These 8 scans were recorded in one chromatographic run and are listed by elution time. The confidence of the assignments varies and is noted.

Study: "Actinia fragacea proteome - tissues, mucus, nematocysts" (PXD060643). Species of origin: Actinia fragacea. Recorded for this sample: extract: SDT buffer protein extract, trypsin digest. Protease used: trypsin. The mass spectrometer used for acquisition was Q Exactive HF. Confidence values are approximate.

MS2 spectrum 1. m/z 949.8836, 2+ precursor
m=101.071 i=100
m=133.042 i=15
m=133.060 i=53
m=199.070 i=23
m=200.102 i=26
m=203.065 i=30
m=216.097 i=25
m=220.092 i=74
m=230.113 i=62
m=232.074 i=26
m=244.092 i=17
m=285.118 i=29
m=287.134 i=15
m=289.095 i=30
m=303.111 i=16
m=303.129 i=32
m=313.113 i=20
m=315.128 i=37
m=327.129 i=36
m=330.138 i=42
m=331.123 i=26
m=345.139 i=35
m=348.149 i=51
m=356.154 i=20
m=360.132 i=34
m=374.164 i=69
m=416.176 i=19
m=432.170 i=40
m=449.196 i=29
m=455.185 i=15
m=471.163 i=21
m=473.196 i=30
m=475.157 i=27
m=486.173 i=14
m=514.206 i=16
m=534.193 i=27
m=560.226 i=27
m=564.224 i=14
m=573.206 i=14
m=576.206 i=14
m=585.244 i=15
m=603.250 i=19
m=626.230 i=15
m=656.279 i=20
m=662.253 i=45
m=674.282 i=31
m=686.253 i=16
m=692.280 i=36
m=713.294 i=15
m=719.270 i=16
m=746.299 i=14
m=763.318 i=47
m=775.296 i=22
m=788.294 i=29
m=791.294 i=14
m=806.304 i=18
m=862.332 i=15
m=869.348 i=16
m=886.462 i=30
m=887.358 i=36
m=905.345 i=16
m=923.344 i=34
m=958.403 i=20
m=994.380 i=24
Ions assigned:
y1	133.060
y2	220.092
y3	348.149
y4	449.196
y5	564.224
y7	692.280
y8	763.318
y9	923.344
y10	994.380
b3	303.129
b4	374.164
b5	534.193
b7	662.253
b8	719.270
b9	806.304
y2-NH3	203.065
y3-H2O	330.138
y3-NH3	331.123
y4-NH3	432.170
y8-NH3	746.299
y9-H2O	905.345
b3-H2O	285.118
b4-H2O	356.154
b6-H2O	573.206
b9-H2O	788.294
b10-H2O	887.358
b11-H2O	958.403
int QA	200.102
int SQ	216.097
int TQ	230.113
int AC(cam)	232.074
int GAD	244.092
int SQA	287.134
int AC(cam)G	289.095
int AC(cam)A	303.111
int AGAD	315.128
int DTQ-H2O	327.129
int DTQ	345.139
int QAC(cam)	360.132
int ADTQ	416.176
immonium Q	101.071
immonium C(cam)	133.042
Best candidate: SSQAC(cam)GAGSVAC(cam)AGADTQSN
Conf.: 99%
Precursor error: -0.2 ppm; Observed mass: 1897.753 Da

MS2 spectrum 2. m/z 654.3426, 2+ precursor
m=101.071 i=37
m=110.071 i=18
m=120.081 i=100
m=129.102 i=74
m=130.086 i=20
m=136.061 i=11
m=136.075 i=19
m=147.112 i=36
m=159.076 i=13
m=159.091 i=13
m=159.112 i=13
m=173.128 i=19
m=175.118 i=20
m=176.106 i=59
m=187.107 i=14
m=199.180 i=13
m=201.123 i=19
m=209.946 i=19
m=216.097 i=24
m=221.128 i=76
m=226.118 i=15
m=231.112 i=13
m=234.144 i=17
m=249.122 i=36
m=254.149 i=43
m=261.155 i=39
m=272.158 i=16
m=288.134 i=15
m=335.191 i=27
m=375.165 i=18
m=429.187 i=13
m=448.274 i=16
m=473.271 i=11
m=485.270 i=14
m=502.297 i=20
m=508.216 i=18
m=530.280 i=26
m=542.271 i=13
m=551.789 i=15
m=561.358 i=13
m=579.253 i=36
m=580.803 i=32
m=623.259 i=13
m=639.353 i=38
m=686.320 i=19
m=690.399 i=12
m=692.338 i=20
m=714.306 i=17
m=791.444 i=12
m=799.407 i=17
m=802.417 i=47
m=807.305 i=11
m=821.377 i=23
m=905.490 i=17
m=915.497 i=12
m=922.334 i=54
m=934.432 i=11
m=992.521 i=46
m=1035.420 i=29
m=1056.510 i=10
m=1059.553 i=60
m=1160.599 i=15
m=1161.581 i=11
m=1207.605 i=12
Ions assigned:
y1	147.112
y2	234.144
y3	335.191
y4	448.274
y5	561.358
y6	690.399
y7	791.444
y8	905.490
y9	992.521
y11	1207.605
b2	187.107
y1-H2O	129.102
y1-NH3	130.086
y10-H2O++	551.789
b10-NH3	1056.510
a2	159.112
immonium Q	101.071
Best candidate: VSQSNTELLTSK as its M+1 isotope
Conf.: 85%
Observed mass: 1306.671 Da (M+1 peak)

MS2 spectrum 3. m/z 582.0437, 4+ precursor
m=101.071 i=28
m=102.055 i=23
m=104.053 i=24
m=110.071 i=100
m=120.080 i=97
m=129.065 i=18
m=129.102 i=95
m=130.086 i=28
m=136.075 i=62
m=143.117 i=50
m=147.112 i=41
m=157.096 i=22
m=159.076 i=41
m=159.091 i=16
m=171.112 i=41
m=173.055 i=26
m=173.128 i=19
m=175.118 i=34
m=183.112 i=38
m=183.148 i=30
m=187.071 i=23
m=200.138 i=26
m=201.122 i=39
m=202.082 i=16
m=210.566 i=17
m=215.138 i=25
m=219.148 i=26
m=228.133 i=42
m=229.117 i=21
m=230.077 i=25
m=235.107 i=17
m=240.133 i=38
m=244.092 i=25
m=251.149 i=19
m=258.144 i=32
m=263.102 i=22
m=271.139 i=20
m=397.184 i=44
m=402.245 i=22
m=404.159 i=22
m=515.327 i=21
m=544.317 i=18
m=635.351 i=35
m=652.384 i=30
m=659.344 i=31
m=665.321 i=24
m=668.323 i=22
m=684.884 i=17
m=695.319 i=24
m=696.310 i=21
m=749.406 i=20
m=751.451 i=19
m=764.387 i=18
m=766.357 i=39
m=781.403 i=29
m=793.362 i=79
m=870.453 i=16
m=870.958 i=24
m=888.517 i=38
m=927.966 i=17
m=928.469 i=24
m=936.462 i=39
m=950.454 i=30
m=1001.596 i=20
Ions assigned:
y1	175.118
y4	402.245
y5	515.327
y6	652.384
y7	751.451
y8	888.517
y9	1001.596
y11++	635.351
y12++	684.884
y13++	749.406
y16++	870.453
y17++	927.966
b2	228.133
a2	200.138
int DGG	230.077
int DGA	244.092
immonium Q	101.071
immonium E	102.055
immonium M	104.053
immonium H	110.071
y16++ M+1	870.958
y17++ M+1	928.469
Best candidate: INDGADGGQEVMHIHVHLLGGR
Conf.: 99%
Precursor error: +0.6 ppm; Observed mass: 2324.146 Da

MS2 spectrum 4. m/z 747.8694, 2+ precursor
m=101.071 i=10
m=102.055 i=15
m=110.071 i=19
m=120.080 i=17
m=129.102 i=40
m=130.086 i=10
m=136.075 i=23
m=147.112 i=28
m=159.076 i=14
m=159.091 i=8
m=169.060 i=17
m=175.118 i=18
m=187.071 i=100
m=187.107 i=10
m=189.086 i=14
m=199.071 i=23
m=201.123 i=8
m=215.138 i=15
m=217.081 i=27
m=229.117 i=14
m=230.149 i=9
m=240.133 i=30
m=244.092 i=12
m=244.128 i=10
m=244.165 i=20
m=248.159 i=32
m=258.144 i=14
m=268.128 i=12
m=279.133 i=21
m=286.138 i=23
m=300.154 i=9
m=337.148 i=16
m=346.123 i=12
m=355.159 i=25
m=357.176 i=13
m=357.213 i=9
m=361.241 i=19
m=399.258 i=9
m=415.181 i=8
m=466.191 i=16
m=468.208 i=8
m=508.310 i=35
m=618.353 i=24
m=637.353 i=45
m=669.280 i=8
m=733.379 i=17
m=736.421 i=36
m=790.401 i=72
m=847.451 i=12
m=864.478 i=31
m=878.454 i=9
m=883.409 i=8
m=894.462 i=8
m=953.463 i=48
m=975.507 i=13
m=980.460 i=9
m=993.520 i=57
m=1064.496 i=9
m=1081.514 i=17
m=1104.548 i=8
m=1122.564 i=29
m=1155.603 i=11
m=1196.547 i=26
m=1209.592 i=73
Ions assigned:
y1	147.112
y2	248.159
y3	361.241
y4	508.310
y5	637.353
y6	736.421
y7	864.478
y8	993.520
y9	1122.564
y10	1209.592
b2	187.071
b3	286.138
y1-H2O	129.102
y1-NH3	130.086
y2-H2O	230.149
y7-NH3	847.451
y8-H2O	975.507
y9-H2O	1104.548
b2-H2O	169.060
b3-H2O	268.128
b4-H2O	355.159
a1	102.055
a2	159.076
a3	258.144
int VS	187.107
int SE-CO	189.086
int SE-H2O	199.071
int VE-CO	201.123
int LT	215.138
int SE	217.081
int VE	229.117
int GVS	244.128
int SEE	346.123
int EQV	357.176
immonium Q	101.071
immonium F	120.080
Best candidate: EGVSEEQVEFLTK
Conf.: 99%
Precursor error: -0.5 ppm; Observed mass: 1493.724 Da

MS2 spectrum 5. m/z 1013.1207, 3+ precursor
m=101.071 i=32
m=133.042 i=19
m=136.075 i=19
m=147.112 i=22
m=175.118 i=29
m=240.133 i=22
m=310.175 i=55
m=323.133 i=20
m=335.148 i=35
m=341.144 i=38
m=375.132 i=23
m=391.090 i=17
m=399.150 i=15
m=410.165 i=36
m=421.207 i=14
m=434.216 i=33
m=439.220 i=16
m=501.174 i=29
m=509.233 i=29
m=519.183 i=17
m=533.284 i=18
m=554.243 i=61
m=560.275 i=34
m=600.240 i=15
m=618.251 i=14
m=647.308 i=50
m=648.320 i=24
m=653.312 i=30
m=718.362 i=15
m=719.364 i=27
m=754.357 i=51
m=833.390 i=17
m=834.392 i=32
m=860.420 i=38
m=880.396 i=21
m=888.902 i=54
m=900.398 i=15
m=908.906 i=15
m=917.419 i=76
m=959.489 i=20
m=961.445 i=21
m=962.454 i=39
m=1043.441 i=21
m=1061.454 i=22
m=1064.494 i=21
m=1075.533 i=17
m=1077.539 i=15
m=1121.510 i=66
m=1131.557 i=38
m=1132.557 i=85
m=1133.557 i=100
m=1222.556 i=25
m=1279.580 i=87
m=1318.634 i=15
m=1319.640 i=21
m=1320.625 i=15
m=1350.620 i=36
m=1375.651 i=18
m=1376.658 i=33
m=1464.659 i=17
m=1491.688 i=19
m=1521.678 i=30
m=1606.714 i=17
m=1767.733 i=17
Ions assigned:
y1	175.118
y5	560.275
y6	647.308
y8	860.420
y9	959.489
immonium Q	101.071
immonium Y	136.075
Best candidate: GFDPGEDTYQGPPEDGSSLQVNVSPSSNR as its M+1 isotope
Conf.: 60%
Observed mass: 3036.340 Da (M+1 peak)

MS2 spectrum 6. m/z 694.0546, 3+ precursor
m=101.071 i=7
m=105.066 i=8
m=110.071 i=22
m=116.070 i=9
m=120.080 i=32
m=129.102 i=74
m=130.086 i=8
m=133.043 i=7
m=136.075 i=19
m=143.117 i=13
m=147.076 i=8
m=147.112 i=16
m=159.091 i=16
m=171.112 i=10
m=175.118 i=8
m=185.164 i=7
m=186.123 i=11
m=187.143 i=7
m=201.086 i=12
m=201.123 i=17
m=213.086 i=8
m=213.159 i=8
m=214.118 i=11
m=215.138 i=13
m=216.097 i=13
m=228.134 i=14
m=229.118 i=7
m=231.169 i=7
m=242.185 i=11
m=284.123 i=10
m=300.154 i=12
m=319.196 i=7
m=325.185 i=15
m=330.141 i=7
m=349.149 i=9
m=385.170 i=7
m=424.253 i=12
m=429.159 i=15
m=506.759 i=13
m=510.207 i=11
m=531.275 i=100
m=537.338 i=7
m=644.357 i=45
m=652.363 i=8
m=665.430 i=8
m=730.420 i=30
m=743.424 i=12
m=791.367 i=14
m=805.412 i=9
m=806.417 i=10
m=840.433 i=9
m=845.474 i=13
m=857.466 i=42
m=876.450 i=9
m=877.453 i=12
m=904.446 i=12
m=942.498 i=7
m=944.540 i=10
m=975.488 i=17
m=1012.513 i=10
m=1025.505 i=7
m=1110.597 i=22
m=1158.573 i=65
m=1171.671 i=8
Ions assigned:
y1	147.112
y3	319.196
y5	531.275
y6	644.357
y7	743.424
y8	857.466
b2	242.185
b7	665.430
b11	1110.597
y1-H2O	129.102
y1-NH3	130.086
y2-NH3++	116.070
int GAV	228.134
int PDA	284.123
int PGAV	325.185
int PDAT	385.170
int NVIP	424.253
int PGAVVI	537.338
immonium C(cam)	133.043
Best candidate: IKPGAVVIDC(cam)GINVIPDATK
Conf.: 90%
Precursor error: +1.0 ppm; Observed mass: 2079.142 Da

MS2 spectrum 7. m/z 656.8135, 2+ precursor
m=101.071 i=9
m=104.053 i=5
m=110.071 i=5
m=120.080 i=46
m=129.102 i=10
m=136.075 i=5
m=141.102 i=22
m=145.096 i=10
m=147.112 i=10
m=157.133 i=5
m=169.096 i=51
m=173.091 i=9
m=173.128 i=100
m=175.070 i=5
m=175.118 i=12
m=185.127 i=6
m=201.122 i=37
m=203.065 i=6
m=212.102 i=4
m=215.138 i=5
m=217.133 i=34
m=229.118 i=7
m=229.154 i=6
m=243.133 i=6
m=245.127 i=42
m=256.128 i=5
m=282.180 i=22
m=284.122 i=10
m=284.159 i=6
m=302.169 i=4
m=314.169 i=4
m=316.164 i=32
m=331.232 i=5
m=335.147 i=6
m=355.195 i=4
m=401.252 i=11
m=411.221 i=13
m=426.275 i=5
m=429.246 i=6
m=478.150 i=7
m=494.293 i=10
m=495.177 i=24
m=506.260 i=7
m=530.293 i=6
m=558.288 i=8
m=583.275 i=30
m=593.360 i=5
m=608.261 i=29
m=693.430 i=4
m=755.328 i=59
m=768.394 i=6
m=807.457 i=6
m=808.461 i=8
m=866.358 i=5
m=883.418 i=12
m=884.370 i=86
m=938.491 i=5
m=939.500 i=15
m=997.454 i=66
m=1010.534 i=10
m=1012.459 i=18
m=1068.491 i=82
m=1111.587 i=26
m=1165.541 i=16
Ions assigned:
y1	175.118
y2	335.147
y3	495.177
y4	608.261
y5	755.328
y6	884.370
y7	997.454
y8	1068.491
y9	1165.541
y9++	583.275
b2	245.127
b3	316.164
b4	429.246
b5	558.288
y3-NH3	478.150
y6-H2O	866.358
a2	217.133
a4	401.252
a5	530.293
int PA-CO	141.102
int AL-CO	157.133
int PA	169.096
int AL	185.127
int LE-CO	215.138
int LE	243.133
int PAL	282.180
int ALE	314.169
int PALE	411.221
immonium F	120.080
Best candidate: FPALEFIC(cam)C(cam)R
Conf.: 99%
Precursor error: +1.6 ppm; Observed mass: 1311.612 Da

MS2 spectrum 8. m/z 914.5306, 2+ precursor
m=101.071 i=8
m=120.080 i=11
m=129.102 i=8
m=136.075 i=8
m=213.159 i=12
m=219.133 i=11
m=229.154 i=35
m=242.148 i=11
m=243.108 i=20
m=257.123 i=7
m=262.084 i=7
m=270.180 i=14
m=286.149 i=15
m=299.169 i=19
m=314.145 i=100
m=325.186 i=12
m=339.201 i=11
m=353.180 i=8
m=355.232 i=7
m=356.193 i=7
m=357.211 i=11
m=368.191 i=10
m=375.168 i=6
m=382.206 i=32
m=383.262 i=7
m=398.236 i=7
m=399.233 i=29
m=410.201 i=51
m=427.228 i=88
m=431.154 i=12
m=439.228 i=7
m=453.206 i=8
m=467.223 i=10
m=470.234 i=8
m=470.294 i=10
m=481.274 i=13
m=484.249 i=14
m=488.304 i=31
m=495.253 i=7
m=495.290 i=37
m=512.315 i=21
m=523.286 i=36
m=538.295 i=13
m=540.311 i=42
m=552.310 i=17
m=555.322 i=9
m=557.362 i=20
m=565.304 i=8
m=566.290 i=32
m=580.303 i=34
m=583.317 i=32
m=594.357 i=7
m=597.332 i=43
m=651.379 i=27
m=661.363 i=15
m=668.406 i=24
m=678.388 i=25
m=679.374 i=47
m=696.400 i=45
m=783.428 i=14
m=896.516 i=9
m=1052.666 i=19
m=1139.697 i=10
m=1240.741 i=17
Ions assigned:
y5	557.362
y10	1052.666
y11	1139.697
y12	1240.741
b2	213.159
y1-H2O	129.102
y13-H2O++	668.406
Best candidate: IVTC(cam)LTSPVVSLPVTIK as its M+1 isotope
Conf.: 55%
Observed mass: 1827.047 Da (M+1 peak)